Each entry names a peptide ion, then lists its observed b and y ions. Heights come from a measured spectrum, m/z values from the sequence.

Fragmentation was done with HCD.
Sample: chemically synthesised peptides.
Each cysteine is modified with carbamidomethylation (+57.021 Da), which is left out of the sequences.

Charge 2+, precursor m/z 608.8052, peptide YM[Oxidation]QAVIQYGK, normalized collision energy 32
147.113 [48] [y1]
204.134 [44] [y2]
311.106 [80] [b2]
367.198 [80] [y3]
439.165 [28] [b3]
495.256 [56] [y4]
510.202 [18] [b4]
527.273 [19] [y9²⁺]
707.409 [68] [y6]
778.446 [84] [y7]
906.504 [100] [y8]
1053.540 [10] [y9]
1070.498 [34] [b9]

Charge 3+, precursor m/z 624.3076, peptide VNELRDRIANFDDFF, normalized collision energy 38
166.086 [53] [y1]
214.119 [5] [b2]
313.155 [4] [y2]
343.161 [3] [b3]
442.241 [4] [b7²⁺]
534.301 [1] [b9²⁺]
591.323 [9] [b10²⁺]
612.346 [1] [b5]
664.857 [3] [b11²⁺]
722.371 [26] [b12²⁺]
727.373 [5] [b6]
779.884 [100] [b13²⁺]
853.418 [3] [b14²⁺]

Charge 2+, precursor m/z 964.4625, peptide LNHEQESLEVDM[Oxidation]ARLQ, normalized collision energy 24
147.076 [3] [y1]
260.160 [3] [y2]
365.193 [25] [b3]
416.262 [7] [y3]
487.299 [5] [y4]
494.236 [32] [b4]
622.294 [17] [b5]
634.334 [18] [y5]
749.361 [25] [y6]
751.337 [24] [b6]
834.886 [14] [b14²⁺]
838.369 [9] [b7]
848.429 [18] [y7]
850.899 [100] [y14²⁺]
891.428 [36] [b15²⁺]
907.921 [14] [y15²⁺]
951.453 [12] [b8]
977.472 [26] [y8]
1080.496 [16] [b9]
1090.556 [9] [y9]
1177.588 [26] [y10]
1179.564 [14] [b10]
1294.591 [12] [b11]
1306.631 [14] [y11]
1434.689 [22] [y12]
1441.626 [1] [b12]
1512.663 [3] [b13]
1563.732 [13] [y13]

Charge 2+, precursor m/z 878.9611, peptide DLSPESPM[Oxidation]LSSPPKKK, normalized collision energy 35
147.113 [11] [y1]
229.118 [58] [b2]
275.208 [20] [y2]
316.150 [20] [b3]
403.303 [5] [y3]
413.203 [3] [b4]
500.355 [16] [y4]
516.299 [3] [y9²⁺]
542.246 [5] [b5]
564.826 [27] [y10²⁺]
597.408 [100] [y5]
608.342 [21] [y11²⁺]
629.278 [5] [b6]
672.863 [4] [y12²⁺]
684.440 [28] [y6]
721.390 [47] [y13²⁺]
764.906 [14] [y14²⁺]
771.472 [30] [y7]
884.556 [18] [y8]
1031.592 [6] [y9]
1128.645 [36] [y10]
1215.677 [14] [y11]
1344.719 [6] [y12]
1441.772 [8] [y13]

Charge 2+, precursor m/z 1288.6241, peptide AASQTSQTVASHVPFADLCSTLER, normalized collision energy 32
175.119 [8] [y1]
459.220 [4] [b5]
518.293 [2] [y4]
605.325 [3] [y5]
765.356 [4] [y6]
772.880 [2] [y13²⁺]
775.358 [4] [b8]
874.427 [3] [b9]
878.440 [24] [y7]
945.464 [3] [b10]
993.467 [6] [y8]
1032.496 [3] [b11]
1064.504 [6] [y9]
1110.042 [3] [y20²⁺]
1169.555 [18] [b12]
1217.587 [6] [y22²⁺]
1268.623 [28] [b13]
1308.625 [100] [y11]
1407.694 [18] [y12]
1544.753 [13] [y13]
1631.785 [17] [y14]
1698.808 [2] [b17]
1702.822 [16] [y15]
1801.890 [3] [y16]
1902.938 [4] [y17]

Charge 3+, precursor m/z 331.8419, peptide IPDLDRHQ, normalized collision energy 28
147.076 [25] [y1]
220.622 [5] [y3²⁺]
284.135 [10] [y2]
326.171 [4] [b3]
334.677 [15] [y5²⁺]
392.191 [17] [y6²⁺]
440.236 [17] [y3]
440.717 [52] [y7²⁺]
555.263 [35] [y4]
668.347 [63] [y5]
783.374 [100] [y6]

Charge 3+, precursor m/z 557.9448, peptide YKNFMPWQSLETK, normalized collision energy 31
136.074 [33] [imm. Y]
147.113 [18] [y1]
248.160 [43] [y2]
292.166 [13] [b2]
342.662 [2] [b5²⁺]
353.193 [16] [y6²⁺]
377.203 [21] [y3]
391.189 [4] [b6²⁺]
406.208 [7] [b3]
446.232 [6] [y7²⁺]
484.228 [4] [b7²⁺]
490.287 [17] [y4]
494.759 [68] [y8²⁺]
548.258 [3] [b8²⁺]
553.277 [22] [b4]
560.279 [5] [y9²⁺]
577.319 [100] [y5]
648.316 [2] [b10²⁺]
684.317 [40] [b5]
705.378 [80] [y6]
754.882 [4] [y12²⁺]
781.370 [16] [b6]
891.457 [38] [y7]
967.449 [8] [b7]
988.510 [59] [y8]
1119.550 [2] [y9]

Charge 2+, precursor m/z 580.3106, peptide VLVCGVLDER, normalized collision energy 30
175.119 [12] [y1]
213.160 [100] [b2]
304.162 [42] [y2]
312.228 [13] [b3]
419.188 [9] [y3]
424.700 [16] [y7²⁺]
472.259 [2] [b4]
474.234 [13] [y8²⁺]
529.280 [4] [b5]
530.776 [4] [y9²⁺]
532.273 [18] [y4]
631.341 [6] [y5]
688.362 [67] [y6]
848.393 [99] [y7]
947.461 [76] [y8]
1060.546 [7] [y9]

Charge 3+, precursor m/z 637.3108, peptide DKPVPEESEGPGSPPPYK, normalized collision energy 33
147.113 [9] [y1]
244.129 [9] [b2]
301.171 [10] [y5²⁺]
310.176 [5] [y2]
407.229 [20] [y3]
421.724 [34] [y8²⁺]
440.250 [22] [b4]
450.235 [5] [y9²⁺]
504.282 [43] [y4]
601.334 [100] [y5]
666.346 [8] [b6]
688.366 [16] [y6]
735.841 [8] [y14²⁺]
745.388 [28] [y7]
795.388 [11] [b7]
842.441 [31] [y8]
882.420 [8] [b8]
899.462 [28] [y9]
1011.463 [8] [b9]
1028.505 [4] [y10]
1068.484 [10] [b10]
1115.537 [3] [y11]
1244.579 [3] [y12]
1309.591 [1] [b13]

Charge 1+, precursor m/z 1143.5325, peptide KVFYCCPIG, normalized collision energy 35
189.123 [8] [y2]
228.171 [11] [b2]
286.176 [100] [y3]
375.239 [25] [b3]
446.207 [68] [y4]
538.302 [29] [b4]
606.237 [12] [y5]
698.333 [44] [b5]
769.301 [4] [y6]
858.364 [52] [b6]
916.369 [3] [y7]
955.416 [8] [b7]
1068.500 [14] [b8]

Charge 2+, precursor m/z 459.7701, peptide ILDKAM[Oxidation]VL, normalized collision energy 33
132.102 [43] [y1]
227.175 [34] [b2]
231.170 [16] [y2]
342.202 [4] [b3]
344.689 [13] [b6²⁺]
378.206 [14] [y3]
449.243 [6] [y4]
470.297 [6] [b4]
541.334 [11] [b5]
577.338 [13] [y5]
688.370 [41] [b6]
692.365 [100] [y6]
787.438 [16] [b7]
805.449 [67] [y7]